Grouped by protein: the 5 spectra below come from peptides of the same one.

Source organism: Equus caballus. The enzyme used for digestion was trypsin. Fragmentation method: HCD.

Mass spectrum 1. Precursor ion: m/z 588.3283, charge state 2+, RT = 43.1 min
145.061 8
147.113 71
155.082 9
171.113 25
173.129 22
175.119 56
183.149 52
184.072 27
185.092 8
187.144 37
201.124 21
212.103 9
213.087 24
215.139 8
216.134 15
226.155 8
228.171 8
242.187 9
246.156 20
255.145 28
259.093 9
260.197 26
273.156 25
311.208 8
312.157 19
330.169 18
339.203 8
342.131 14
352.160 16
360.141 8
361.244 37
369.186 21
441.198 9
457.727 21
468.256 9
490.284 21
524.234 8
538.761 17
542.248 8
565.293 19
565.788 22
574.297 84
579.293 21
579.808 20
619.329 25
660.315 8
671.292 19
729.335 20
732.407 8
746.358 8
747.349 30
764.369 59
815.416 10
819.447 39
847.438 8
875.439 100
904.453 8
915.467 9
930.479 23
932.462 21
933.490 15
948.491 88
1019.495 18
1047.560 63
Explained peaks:
m/z 948.49: y8
m/z 147.11: y1
m/z 1047.56: y9
m/z 819.45: y7
m/z 361.24: y3
m/z 260.20: y2
m/z 619.33: y5
m/z 930.48: y8-H2O
m/z 490.28: y4
m/z 342.13: int(EET-H2O)
m/z 815.42: b7
m/z 242.19: y2-H2O
m/z 339.20: b3-H2O
m/z 360.14: int(EET)
m/z 228.17: b2
m/z 732.41: y6
Possible peptides: {"KVESLEETLK": "99%"}

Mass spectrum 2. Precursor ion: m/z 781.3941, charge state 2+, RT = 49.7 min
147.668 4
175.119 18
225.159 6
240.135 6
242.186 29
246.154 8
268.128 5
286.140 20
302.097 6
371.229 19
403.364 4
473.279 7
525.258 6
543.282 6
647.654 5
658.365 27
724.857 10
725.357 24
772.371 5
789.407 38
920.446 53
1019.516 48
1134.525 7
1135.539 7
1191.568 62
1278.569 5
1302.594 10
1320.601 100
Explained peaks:
m/z 1320.60: y12
m/z 1191.57: y11
m/z 920.45: y8
m/z 1019.52: y9
m/z 789.41: y7
m/z 242.19: b2
m/z 658.37: y6
m/z 371.23: b3
m/z 175.12: y1
m/z 1302.59: y12-H2O
m/z 724.86: y13(2+)
m/z 246.15: y2
m/z 1134.53: y10
m/z 473.28: y4
m/z 225.16: b2-NH3
m/z 543.28: b5
m/z 525.26: b5-H2O
m/z 302.10: int(EGD)
m/z 772.37: y7-NH3
Possible peptides: {"LKEGDVMMGQQVAR": "99%"}

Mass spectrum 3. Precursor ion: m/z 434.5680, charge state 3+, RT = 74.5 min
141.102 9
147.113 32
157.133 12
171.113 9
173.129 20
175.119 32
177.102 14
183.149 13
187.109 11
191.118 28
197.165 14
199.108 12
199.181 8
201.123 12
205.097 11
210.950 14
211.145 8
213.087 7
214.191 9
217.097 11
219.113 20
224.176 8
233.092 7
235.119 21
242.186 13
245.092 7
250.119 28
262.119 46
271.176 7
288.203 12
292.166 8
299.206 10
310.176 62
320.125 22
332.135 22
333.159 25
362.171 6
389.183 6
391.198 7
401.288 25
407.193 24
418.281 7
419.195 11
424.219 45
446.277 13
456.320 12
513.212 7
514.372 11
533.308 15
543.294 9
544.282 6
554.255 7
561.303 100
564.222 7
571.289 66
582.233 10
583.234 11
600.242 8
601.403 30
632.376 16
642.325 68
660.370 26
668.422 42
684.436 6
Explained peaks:
m/z 561.30: b5
m/z 642.33: y5
m/z 571.29: y4
m/z 310.18: y2
m/z 262.12: int(FN)
m/z 424.22: y3
m/z 147.11: y1
m/z 191.12: int(AF-CO)
m/z 660.37: b6
m/z 333.16: int(AFN)
m/z 407.19: y3-NH3
m/z 320.13: int(GFD)
m/z 219.11: int(AF)
m/z 632.38: a6
m/z 533.31: a5
m/z 177.10: int(GF-CO)
m/z 446.28: b4
m/z 242.19: b2
m/z 419.20: int(GFDV)
m/z 205.10: int(GF)
m/z 299.21: b3
m/z 214.19: a2
m/z 171.11: int(IG)
m/z 141.10: b3-H2O(2+)
m/z 543.29: b5-H2O
m/z 224.18: b2-H2O
m/z 292.17: y2-H2O
m/z 418.28: a4
m/z 362.17: int(FDV)
m/z 544.28: b5-NH3
Possible peptides: {"KIGFDVAFNYK": "99%"}
Likely interfering peptide: HPDYSVSLLLR, charge 3, m/z 433.91; its peaks: y1 175.12, b2 235.12, y2 288.20, y3 401.29, b4 513.21, y4 514.37, b5 600.24, y5 601.40

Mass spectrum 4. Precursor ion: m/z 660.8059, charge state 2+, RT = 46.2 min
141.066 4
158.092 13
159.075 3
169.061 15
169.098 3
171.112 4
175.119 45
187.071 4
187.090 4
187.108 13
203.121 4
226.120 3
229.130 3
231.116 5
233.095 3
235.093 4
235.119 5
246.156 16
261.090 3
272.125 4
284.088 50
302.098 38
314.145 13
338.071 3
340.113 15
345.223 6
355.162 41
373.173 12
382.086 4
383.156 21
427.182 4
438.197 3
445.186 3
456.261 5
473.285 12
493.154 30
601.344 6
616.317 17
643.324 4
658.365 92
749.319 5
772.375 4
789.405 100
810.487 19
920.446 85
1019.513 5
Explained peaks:
m/z 789.41: y7
m/z 658.37: y6
m/z 920.45: y8
m/z 284.09: b3-H2O
m/z 175.12: y1
m/z 302.10: b3
m/z 383.16: b4-H2O
m/z 246.16: y2
m/z 169.06: b2-H2O
m/z 158.09: y1-NH3
m/z 314.15: int(GQQ)
m/z 473.29: y4
m/z 601.34: y5
m/z 345.22: y3
m/z 1019.51: y9
m/z 456.26: y4-NH3
m/z 231.12: int(VM)
m/z 772.38: y7-NH3
m/z 272.13: int(GDV)
m/z 187.07: b2
m/z 171.11: int(VA)
m/z 203.12: int(VM-CO)
m/z 445.19: int(MGQQ)
m/z 229.13: y2-NH3
m/z 159.08: a2
Possible peptides: {"EGDVMMGQQVAR": "99%"}

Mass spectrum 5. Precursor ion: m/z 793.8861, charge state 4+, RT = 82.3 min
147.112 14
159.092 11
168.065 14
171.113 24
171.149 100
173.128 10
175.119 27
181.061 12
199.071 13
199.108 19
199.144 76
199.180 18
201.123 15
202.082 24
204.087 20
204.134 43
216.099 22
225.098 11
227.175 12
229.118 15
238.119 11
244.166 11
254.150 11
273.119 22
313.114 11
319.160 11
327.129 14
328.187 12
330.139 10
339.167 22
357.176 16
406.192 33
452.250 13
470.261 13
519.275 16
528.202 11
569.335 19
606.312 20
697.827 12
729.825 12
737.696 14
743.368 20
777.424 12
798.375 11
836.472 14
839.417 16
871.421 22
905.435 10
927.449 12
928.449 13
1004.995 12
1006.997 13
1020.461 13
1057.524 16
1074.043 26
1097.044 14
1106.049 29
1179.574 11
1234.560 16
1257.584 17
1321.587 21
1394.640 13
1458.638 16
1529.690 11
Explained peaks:
m/z 171.15: a2
m/z 199.14: b2
m/z 204.13: y2
m/z 406.19: y4
m/z 1106.05: y21(2+)
m/z 1074.04: y21-CH4SO(2+)
m/z 202.08: int(NS)
m/z 171.11: int(PT-CO)
m/z 273.12: int(NSA)
m/z 871.42: y16(2+)
m/z 216.10: int(SQ)
m/z 1321.59: y12
m/z 743.37: y7
m/z 606.31: y6
m/z 199.11: int(PT)
m/z 1257.58: y12-CH4SO
m/z 357.18: int(PTGT)
m/z 1458.64: y13
m/z 519.28: y5
m/z 839.42: y24(3+)
m/z 1057.52: y20(2+)
m/z 1234.56: y11
m/z 201.12: int(SI)
m/z 229.12: int(VE)
m/z 737.70: y21(3+)
m/z 147.11: y1
m/z 1097.04: y21-H2O(2+)
m/z 470.26: int(PTGTI)
m/z 1007.00: y19(2+)
m/z 1394.64: y13-CH4SO
m/z 928.45: y9-CH4SO iso1
m/z 927.45: y9-CH4SO
m/z 328.19: b3
m/z 697.83: y13-CH4SO(2+)
m/z 729.83: y13(2+)
m/z 225.10: int(HS)
m/z 798.38: b8-NH3
m/z 159.09: imm. W
m/z 1529.69: y14
m/z 1179.57: y22(2+)
m/z 319.16: y3
m/z 173.13: int(SI-CO)
m/z 330.14: int(SQN)
Possible peptides: {"VVESQNSAFPTGTIVLAHSGWTM(+15.99)HSISDGK": "98%"}

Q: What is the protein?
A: Prostaglandin reductase 1 (PTGR1, A0A9L0S2F1).

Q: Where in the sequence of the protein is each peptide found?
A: LKEGDVMMGQQVAR (57-70), EGDVMMGQQVAR (59-70), VVESQNSAFPTGTIVLAHSGWTMHSISDGK (71-100), KIGFDVAFNYK (184-194), KVESLEETLK (195-204).

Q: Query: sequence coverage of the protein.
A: They account for 65 of the protein's 329 residues (20%).